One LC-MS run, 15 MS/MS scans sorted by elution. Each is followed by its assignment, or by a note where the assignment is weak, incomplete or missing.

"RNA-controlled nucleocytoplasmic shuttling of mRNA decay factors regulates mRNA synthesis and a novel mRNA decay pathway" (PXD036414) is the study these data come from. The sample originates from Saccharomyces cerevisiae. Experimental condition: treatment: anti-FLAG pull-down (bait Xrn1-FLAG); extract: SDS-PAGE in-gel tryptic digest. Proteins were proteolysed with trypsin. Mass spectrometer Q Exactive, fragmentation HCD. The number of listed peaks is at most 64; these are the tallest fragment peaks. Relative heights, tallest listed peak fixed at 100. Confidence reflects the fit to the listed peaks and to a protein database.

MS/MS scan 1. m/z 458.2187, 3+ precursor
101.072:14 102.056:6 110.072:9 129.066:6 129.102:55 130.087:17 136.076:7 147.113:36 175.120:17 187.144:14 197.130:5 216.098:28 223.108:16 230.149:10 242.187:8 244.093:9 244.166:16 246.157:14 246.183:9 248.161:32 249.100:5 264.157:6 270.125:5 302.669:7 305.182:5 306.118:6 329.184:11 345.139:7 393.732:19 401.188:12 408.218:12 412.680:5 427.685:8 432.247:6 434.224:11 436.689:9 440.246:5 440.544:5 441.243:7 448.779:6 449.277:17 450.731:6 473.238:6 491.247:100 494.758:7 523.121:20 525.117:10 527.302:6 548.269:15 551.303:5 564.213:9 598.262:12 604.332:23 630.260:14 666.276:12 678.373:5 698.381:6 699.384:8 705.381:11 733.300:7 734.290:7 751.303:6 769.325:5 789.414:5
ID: QH[Carbamidomethyl]SNGSTIGGETK
Assignment confidence: weak
Other candidates: [Carbamidomethyl]-QHSNGSTIGGETK - very weak
Neutral mass: 1371.634 Da
Matched peaks (best match):
101.072  a1
102.056  immonium E
110.072  immonium H
129.102  y1-H2O
130.087  y1-NH3
147.113  y1
230.149  y2-H2O
244.093  internal GGE
248.161  y2
302.669  y6++
306.118  b2-NH3
329.184  internal TIGG
345.139  internal GGET
434.224  y4
473.238  y5-H2O
491.247  y5
564.213  b5-NH3
604.332  y6
705.381  y7
769.325  b7

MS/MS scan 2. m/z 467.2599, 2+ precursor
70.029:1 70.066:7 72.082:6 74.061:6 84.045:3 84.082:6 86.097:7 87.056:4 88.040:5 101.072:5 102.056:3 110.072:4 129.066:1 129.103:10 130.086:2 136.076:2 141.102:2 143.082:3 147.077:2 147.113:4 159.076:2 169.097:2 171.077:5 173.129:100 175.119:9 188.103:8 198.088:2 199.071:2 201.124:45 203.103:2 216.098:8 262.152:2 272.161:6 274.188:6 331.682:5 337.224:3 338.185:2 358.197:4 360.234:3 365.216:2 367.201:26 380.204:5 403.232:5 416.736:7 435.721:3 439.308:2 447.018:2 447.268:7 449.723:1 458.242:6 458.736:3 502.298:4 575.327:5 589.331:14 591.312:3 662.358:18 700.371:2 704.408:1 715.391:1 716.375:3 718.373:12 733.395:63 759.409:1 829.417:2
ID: TVASQSGKR
Assignment confidence: very strong
Elemental formula: C37H68N14O14; Cleavages seen: 7 of 8; From protein: Enhancer of mRNA-decapping protein 3 (EDC3, P39998); Location: 61-69; Neutral mass: 932.505 Da; Termini: one end was not made by the enzyme
Matched peaks:
72.082  immonium V
74.061  a1
84.045  immonium Q-NH3
84.082  immonium K-NH3
101.072  immonium Q
159.076  internal AS
173.129  a2
175.119  y1
188.103  internal SQ-CO
198.088  internal SQ-H2O
201.124  b2
216.098  internal SQ
272.161  b3
331.682  y6++
358.197  y7-H2O++
360.234  y3
367.201  y7++
380.204  b8++
416.736  y8++
447.268  y4
575.327  y5
662.358  y6
715.391  y7-H2O
716.375  y7-NH3
733.395  y7

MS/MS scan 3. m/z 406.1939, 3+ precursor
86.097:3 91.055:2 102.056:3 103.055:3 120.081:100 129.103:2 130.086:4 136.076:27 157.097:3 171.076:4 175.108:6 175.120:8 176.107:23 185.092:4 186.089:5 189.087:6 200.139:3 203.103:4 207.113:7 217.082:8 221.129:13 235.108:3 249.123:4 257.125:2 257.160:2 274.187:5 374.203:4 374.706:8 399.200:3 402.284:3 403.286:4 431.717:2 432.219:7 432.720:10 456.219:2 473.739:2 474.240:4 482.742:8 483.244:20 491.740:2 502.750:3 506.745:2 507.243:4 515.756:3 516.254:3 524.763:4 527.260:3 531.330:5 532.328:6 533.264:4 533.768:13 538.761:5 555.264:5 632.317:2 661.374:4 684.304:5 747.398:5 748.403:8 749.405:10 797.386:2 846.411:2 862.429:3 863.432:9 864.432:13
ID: YAANIEGH[Carbamidomethyl]ER
Assignment confidence: weak
Other candidates: YAANIEGHE[Carbamidomethyl]R - very weak
Neutral mass: 1215.560 Da
Matched peaks (best match):
86.097  immonium L/I
102.056  immonium E
136.076  immonium Y
175.120  y1
207.113  a2
235.108  b2
399.200  y6++
456.219  y7++
482.742  y8-H2O++
491.740  y8++
516.254  b5-NH3
527.260  y9++
533.264  b5
555.264  y4
684.304  y5
797.386  y6

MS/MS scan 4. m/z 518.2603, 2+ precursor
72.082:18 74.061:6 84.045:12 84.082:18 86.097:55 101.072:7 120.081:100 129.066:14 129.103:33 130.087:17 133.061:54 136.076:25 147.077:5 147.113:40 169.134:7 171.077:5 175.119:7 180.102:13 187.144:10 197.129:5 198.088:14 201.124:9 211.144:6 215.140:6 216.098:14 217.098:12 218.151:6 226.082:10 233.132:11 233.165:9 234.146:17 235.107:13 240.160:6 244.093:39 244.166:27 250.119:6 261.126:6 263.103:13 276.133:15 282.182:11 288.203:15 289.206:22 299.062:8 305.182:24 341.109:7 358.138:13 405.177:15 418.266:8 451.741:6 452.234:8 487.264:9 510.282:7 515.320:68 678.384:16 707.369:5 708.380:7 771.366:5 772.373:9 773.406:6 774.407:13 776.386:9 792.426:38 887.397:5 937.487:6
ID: N[Deamidated]QNYPLASK
Assignment confidence: moderate
Other candidates: NQ[Deamidated]NYPLASK - very weak
Neutral mass: 1034.506 Da
Matched peaks (best match):
84.045  immonium Q-NH3
84.082  immonium K-NH3
86.097  immonium L/I
101.072  immonium Q
129.103  y1-H2O
130.087  y1-NH3
136.076  immonium Y
147.113  y1
201.124  y4-NH3++
211.144  internal PL
216.098  a2
226.082  b2-H2O
234.146  y2
244.093  b2
261.126  internal YP
282.182  internal PLA
305.182  y3
341.109  b3-NH3
358.138  b3
418.266  y4
451.741  y8-H2O++
452.234  y8-NH3++
515.320  y5
678.384  y6
792.426  y7

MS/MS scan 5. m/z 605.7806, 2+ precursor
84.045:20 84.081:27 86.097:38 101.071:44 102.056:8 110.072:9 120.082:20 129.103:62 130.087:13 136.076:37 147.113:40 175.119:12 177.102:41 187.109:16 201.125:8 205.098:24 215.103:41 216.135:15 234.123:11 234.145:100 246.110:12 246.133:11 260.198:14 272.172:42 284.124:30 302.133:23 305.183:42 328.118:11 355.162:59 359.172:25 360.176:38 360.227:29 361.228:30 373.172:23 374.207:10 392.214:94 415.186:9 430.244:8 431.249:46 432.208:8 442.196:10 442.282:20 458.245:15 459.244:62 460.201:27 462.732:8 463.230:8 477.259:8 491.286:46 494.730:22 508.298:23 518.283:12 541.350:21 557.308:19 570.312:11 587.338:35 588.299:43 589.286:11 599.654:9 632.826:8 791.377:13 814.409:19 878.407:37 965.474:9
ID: GFQSSM[Oxidation]N[Deamidated]GIPR
Assignment confidence: strong
Elemental formula: C50H79N15O18S; Cleavages seen: 7 of 10; From protein: mRNA export factor MEX67 (MEX67, Q99257); Location: 583-593; Neutral mass: 1209.547 Da
Matched peaks:
84.045  immonium Q-NH3
86.097  immonium L/I
101.071  immonium Q
120.082  immonium F
175.119  y1
177.102  a2
205.098  b2
272.172  y2
442.282  y4
494.730  y9-H2O++
557.308  y5
791.377  y7
814.409  y8-CH4SO
878.407  y8

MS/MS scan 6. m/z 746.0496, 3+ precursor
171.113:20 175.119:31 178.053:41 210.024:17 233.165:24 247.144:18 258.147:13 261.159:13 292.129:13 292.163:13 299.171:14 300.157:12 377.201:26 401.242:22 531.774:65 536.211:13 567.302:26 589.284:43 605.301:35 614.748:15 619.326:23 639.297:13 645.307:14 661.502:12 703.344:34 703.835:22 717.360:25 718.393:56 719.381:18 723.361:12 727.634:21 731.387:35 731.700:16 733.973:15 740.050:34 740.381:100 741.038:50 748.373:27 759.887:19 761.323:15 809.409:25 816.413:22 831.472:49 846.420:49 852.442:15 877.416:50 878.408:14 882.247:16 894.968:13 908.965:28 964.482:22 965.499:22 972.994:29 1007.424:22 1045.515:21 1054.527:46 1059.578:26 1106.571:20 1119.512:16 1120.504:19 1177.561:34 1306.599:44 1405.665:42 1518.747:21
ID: KYQNAIIVEDK[Carbamidomethyl]EELETEK
Assignment confidence: moderate
Other candidates: KYQNAIIVED[Carbamidomethyl]KEELETEK - very weak
From protein: 5'-3' exoribonuclease 1 (XRN1, P22147); Location: 484-501; Neutral mass: 2235.127 Da
Matched peaks (best match):
258.147  y2-H2O
292.129  internal YQ
292.163  b2
299.171  internal NAI
377.201  y3
531.774  y8++
589.284  y9++
605.301  b5
619.326  y5
703.344  y11++
718.393  b6
740.050  prec-H2O+++
740.381  prec-NH3+++
748.373  y6
759.887  y12++
809.409  b13++
816.413  y13++
831.472  b7
877.416  y7
908.965  y15++
964.482  y16-NH3++
972.994  y16++
1045.515  b17++
1054.527  y17++
1059.578  b9
1177.561  y9
1306.599  y10
1405.665  y11
1518.747  y12

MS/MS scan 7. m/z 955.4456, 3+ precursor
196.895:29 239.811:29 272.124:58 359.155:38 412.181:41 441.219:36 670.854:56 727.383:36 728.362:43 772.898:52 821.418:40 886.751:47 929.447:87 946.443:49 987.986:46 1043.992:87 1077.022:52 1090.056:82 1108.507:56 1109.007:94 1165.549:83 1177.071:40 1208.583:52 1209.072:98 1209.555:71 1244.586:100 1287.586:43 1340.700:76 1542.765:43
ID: STTSASLEN[Deamidated]DSEVSDPVVVETM[Oxidation]KHER
Assignment confidence: very weak
Other candidates: STTSASLENDSEVSDPVVVETM[Oxidation]KHER at M+1 - very weak
Neutral mass: 2863.315 Da
Matched peaks (best match):
272.124  b3-H2O
359.155  b4-H2O
441.219  y3
670.854  y11++
728.362  y12++
821.418  y14++
929.447  y16++
946.443  y7
1109.007  y19++
1165.549  y20++
1177.071  y21-CH4SO++
1209.072  y21++
1244.586  y22++
1340.700  y11
1542.765  y13

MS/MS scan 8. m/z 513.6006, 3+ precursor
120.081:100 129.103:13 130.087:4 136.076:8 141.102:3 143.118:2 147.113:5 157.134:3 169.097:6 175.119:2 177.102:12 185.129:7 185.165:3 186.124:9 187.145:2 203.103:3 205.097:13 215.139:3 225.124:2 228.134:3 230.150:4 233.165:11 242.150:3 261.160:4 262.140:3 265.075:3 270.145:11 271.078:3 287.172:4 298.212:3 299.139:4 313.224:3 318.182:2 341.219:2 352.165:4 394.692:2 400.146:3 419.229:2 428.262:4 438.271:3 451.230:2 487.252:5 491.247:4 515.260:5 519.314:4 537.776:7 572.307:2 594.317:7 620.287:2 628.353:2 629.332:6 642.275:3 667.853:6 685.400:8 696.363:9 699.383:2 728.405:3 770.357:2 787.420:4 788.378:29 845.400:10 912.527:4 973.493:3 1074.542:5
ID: FGFITK[Carbamidomethyl]PAETQDK
Assignment confidence: strong
Elemental formula: C70H107N17O22; Cleavages seen: 10 of 12; From protein: 5'-3' exoribonuclease 1 (XRN1, P22147); Location: 827-839; Neutral mass: 1537.780 Da
Matched peaks:
120.081  immonium F
129.103  y1-H2O
130.087  y1-NH3
141.102  internal PA-CO
147.113  y1
169.097  internal PA
177.102  a2
187.145  internal IT-CO
205.097  b2
215.139  internal IT
233.165  internal FI-CO
261.160  internal FI
262.140  y2
287.172  internal TK[Carbamidomethyl]
318.182  internal GFI
352.165  b3
394.692  y7++
419.229  internal GFIT
487.252  y8++
491.247  y4
537.776  y9++
594.317  y10++
620.287  y5
642.275  internal PAETQD
667.853  y11++
696.363  y12++
788.378  y7
973.493  y8
1074.542  y9

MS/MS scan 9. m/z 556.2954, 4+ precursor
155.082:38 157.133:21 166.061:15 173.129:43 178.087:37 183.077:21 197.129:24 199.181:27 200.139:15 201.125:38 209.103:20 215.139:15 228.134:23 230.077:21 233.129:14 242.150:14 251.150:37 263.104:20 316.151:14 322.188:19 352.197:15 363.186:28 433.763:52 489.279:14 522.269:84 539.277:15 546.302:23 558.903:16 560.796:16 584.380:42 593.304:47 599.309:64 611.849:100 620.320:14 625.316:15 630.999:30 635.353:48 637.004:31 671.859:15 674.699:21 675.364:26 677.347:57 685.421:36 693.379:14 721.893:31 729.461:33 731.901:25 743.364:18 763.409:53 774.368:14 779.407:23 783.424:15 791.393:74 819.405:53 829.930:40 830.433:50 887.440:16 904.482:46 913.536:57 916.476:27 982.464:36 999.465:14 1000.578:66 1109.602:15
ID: EALLHTDGYINEHGK[Carbamidomethyl]INLK
Assignment confidence: weak
Other candidates: EALLHTDGYINEHGKINLK[Carbamidomethyl] - very weak
Neutral mass: 2221.152 Da
Matched peaks (best match):
183.077  b2-H2O
352.197  internal LHT
433.763  y7++
489.279  y8-H2O++
546.302  b5-H2O
599.309  y15+++
611.849  y10++
637.004  y16+++
674.699  y17+++
693.379  y11++
721.893  y12++
729.461  y6
779.407  y13++
819.405  b8-H2O
829.930  y14++
830.433  y14++ iso1
982.464  b9-H2O
1109.602  y9

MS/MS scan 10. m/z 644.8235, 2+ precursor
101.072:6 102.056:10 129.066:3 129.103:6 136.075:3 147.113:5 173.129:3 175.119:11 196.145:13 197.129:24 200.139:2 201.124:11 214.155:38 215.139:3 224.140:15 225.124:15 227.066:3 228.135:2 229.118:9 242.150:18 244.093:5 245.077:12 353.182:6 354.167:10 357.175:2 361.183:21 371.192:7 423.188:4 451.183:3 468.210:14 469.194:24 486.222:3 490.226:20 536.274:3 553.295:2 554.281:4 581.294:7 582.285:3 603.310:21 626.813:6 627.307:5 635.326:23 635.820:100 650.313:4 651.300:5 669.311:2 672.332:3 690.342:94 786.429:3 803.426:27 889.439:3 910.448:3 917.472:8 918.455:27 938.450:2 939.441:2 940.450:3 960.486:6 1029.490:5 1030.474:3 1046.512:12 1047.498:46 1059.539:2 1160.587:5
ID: QLEN[Deamidated]ISLEGER
Assignment confidence: very strong
Elemental formula: C53H89N15O22; Cleavages seen: 9 of 10; From protein: 5'-3' exoribonuclease 1 (XRN1, P22147); Location: 363-373; Neutral mass: 1287.632 Da
Matched peaks:
101.072  a1
102.056  immonium E
173.129  internal IS-CO
175.119  y1
201.124  internal IS
214.155  a2
224.140  b2-H2O
225.124  b2-NH3
227.066  internal EN[Deamidated]-H2O
229.118  internal N[Deamidated]I
242.150  b2
245.077  internal EN[Deamidated]
353.182  b3-H2O
354.167  b3-NH3
361.183  y3
371.192  b3
468.210  b4-H2O
469.194  b4-NH3
486.222  b4
490.226  y4
581.294  b5-H2O
603.310  y5
635.820  prec-H2O++
669.311  b6-NH3
672.332  y6-H2O
690.342  y6
803.426  y7
910.448  b8-H2O
918.455  y8
1029.490  y9-H2O
1030.474  y9-NH3
1047.498  y9
1160.587  y10

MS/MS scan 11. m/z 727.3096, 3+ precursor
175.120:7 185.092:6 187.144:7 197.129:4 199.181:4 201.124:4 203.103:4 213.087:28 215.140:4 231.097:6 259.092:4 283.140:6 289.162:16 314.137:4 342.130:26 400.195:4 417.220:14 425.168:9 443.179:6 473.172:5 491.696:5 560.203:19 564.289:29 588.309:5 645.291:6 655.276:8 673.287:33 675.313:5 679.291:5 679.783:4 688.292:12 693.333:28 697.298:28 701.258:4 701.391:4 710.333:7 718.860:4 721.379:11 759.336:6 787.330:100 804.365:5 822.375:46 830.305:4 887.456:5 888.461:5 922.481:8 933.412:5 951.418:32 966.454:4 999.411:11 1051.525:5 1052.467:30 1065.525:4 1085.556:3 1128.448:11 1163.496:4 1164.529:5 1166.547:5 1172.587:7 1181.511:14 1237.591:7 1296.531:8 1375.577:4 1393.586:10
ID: M[Oxidation]D[Dehydrated]LDSINPDETEEEFQNR
Assignment confidence: weak
Other candidates: M[Oxidation]DLD[Dehydrated]SINPDETEEEFQNR - weak; M[Oxidation]DLDS[Dehydrated]INPDETEEEFQNR - very weak
From protein: 5'-3' exoribonuclease 1 (XRN1, P22147); Location: 457-474; Neutral mass: 2178.907 Da
Matched peaks (best match):
175.120  y1
185.092  internal PD-CO
201.124  internal SI
203.103  internal ET-CO
213.087  internal PD
231.097  internal ET
259.092  internal EE
289.162  y2
342.130  internal PDE
400.195  y3-NH3
417.220  y3
443.179  internal PDET
473.172  b4
560.203  b5
564.289  y4
645.291  a6
655.276  b6-H2O
673.287  b6
688.292  y11-H2O++
693.333  y5
697.298  y11++
701.258  internal PDETEE
759.336  a7
787.330  b7
804.365  y6-H2O
822.375  y6
933.412  y7-H2O
951.418  y7
999.411  b9
1052.467  y8
1128.448  b10
1163.496  y9-H2O
1181.511  y9
1296.531  y10
1375.577  y11-H2O
1393.586  y11

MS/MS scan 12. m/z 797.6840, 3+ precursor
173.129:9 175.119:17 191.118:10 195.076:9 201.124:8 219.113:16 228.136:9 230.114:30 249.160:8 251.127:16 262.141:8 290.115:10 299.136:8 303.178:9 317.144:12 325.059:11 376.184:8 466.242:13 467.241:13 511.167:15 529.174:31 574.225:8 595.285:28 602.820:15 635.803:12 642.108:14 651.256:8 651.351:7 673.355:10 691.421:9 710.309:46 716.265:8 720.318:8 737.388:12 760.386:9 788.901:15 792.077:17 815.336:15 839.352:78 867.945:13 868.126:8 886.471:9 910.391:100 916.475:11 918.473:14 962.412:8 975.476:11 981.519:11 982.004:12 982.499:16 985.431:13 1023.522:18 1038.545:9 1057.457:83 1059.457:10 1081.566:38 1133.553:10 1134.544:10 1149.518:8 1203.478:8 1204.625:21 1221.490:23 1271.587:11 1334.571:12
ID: VFQM[Dioxidation]NYFSDGLFAEDEYQR
Assignment confidence: strong
Elemental formula: C107H147N25O36S; Cleavages seen: 11 of 18; From protein: RNA polymerase-associated protein RTF1 (RTF1, P53064); Location: 322-340; Neutral mass: 2390.030 Da
Matched peaks:
175.119  y1
191.118  internal FA-CO
219.113  internal FA
303.178  y2
466.242  y3
595.285  y4
710.309  y5
815.336  b6
839.352  y6
910.391  y7
962.412  b7
1057.457  y8
1203.478  b10-H2O
1221.490  b10
1334.571  b11

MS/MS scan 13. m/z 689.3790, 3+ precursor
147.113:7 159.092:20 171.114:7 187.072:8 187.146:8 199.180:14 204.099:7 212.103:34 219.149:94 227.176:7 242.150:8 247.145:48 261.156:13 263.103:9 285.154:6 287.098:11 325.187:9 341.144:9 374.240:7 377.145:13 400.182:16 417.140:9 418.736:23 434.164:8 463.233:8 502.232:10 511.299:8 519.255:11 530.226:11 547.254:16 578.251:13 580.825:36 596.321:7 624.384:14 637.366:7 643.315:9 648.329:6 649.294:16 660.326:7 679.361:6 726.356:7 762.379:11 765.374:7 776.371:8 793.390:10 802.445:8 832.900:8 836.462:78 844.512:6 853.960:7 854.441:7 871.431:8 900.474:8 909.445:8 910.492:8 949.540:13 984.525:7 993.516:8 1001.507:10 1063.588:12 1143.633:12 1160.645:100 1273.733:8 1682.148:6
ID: FVIGNDFLPNLPDLHLNK
Assignment confidence: strong
Elemental formula: C97H148N24O26; Cleavages seen: 11 of 17; From protein: 5'-3' exoribonuclease 1 (XRN1, P22147); Location: 286-303; Neutral mass: 2065.115 Da; Termini: one end was not made by the enzyme
Matched peaks:
147.113  y1
171.114  internal IG
212.103  internal PN
219.149  a2
247.145  b2
261.156  y2
263.103  internal DF
285.154  internal IGN
287.098  internal GND
325.187  internal LPN
374.240  y3
377.145  internal NDF
400.182  internal IGND
418.736  y7++
434.164  internal GNDF
463.233  internal PDLH
511.299  y4
580.825  y10++
624.384  y5
637.366  y11++
776.371  b7-NH3
793.390  b7
836.462  y7
910.492  y16++
949.540  y8
1063.588  y9
1160.645  y10
1273.733  y11

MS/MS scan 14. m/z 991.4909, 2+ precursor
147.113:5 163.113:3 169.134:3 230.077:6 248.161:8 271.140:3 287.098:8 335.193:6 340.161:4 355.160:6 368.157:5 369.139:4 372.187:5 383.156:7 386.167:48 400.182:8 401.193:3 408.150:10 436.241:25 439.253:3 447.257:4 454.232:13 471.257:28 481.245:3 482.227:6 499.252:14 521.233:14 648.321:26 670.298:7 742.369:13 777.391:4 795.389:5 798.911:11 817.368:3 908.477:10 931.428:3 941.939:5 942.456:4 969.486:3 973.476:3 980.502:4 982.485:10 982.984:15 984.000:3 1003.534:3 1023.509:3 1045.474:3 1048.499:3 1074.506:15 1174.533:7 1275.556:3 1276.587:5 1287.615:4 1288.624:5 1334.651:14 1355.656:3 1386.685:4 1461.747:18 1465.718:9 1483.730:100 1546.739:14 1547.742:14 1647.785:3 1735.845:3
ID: VGNDIPVLEDLFPDTSTK with a sodium ion in place of a proton (+21.982 Da); the site is not settled
Assignment confidence: strong
From protein: 5'-3' exoribonuclease 1 (XRN1, P22147); Location: 1068-1085; Neutral mass: 1980.967 Da
Matched peaks:
147.113  y1
230.077  internal ND
248.161  y2
271.140  b3
287.098  internal GND
335.193  y3
368.157  b4-H2O
369.139  b4-NH3
386.167  b4
400.182  internal GNDI
436.241  y4
471.257  a5
481.245  b5-H2O
482.227  b5-NH3
499.252  b5
648.321  y6
742.369  y13++
795.389  y7
798.911  y14++
908.477  y8
942.456  b9-NH3
982.485  prec-H2O++
982.984  prec-NH3++
1023.509  y9
1074.506  b10
1174.533  y10
1287.615  y11
1288.624  y11 iso1
1334.651  b12
1386.685  y12
1465.718  y13-H2O
1483.730  y13
1546.739  b14
1547.742  b14 iso1
1647.785  b15

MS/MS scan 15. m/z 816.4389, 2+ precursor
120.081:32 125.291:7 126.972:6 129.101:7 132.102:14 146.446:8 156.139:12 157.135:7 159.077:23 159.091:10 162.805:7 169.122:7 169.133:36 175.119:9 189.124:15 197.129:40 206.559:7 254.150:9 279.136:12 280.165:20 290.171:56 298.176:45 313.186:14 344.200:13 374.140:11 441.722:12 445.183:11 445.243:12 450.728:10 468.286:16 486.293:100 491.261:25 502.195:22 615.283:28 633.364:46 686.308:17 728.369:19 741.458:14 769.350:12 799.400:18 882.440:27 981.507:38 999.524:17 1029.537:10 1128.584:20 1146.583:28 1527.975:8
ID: IGPM[Oxidation]EAIATVFPVTGL
Assignment confidence: very strong
Elemental formula: C75H122N16O22S; Cleavages seen: 8 of 15; From protein: 5'-3' exoribonuclease 1 (XRN1, P22147); Location: 861-876; Neutral mass: 1630.863 Da; Termini: one end was not made by the enzyme
Matched peaks:
120.081  immonium F
132.102  y1
159.077  internal TG
169.133  internal PV-CO
189.124  y2
197.129  internal PV
280.165  internal PVT-H2O
290.171  y3
298.176  internal PVT
344.200  internal VFP
374.140  internal PM[Oxidation]E
445.243  internal TVFP
468.286  y5-H2O
486.293  y5
615.283  b6
633.364  y6
728.369  b7
799.400  b8
882.440  b9-H2O
981.507  b10-H2O
999.524  b10
1128.584  b11-H2O
1146.583  b11